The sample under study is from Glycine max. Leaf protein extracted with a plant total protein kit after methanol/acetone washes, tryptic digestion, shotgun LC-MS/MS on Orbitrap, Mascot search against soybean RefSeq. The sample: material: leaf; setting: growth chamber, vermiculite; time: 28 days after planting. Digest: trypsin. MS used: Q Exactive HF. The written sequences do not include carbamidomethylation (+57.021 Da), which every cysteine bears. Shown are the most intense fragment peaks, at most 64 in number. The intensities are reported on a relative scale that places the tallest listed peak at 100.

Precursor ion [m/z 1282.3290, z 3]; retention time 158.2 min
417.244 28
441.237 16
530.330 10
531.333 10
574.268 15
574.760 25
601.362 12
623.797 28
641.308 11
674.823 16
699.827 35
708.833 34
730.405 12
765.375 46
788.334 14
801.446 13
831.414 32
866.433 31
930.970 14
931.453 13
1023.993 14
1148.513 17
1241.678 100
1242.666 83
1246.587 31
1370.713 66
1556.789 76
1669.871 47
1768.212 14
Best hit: RPASNM[Oxidation]DPYVVTSLLAETTLLWEPTLEAEALAAQK - 90%
Mods: oxidation on M6 | Molecular formula: C171H274N42O56S | Explained intensity: 70% | Bonds covered: 14 of 34 | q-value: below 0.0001 | Observed mass: 3843.965 Da | Order not fixed by the main ion series: R1-D7, P8-V10, T12-A16, T18-L20, P24-E27, A32-K35
Assignments:
417.244 28 y(4)
441.237 16 internal EPTL
530.330 10 y(5)
531.333 10 unknown
574.268 15 b(10)++
574.760 25 unknown
601.362 12 y(6)
623.797 28 b(11)++
641.308 11 internal PTLEAE
674.823 16 unknown
699.827 35 unknown
708.833 34 b(13)-H2O++
730.405 12 y(7)
765.375 46 b(14)-H2O++
788.334 14 b(7)
801.446 13 y(8)
831.414 32 unknown
866.433 31 b(16)++
930.970 14 b(17)++
931.453 13 unknown
1023.993 14 unknown
1148.513 17 unknown
1241.678 100 y(12)
1242.666 83 unknown
1246.587 31 b(11)
1370.713 66 y(13)
1556.789 76 y(14)
1669.871 47 y(15)
1768.212 14 unknown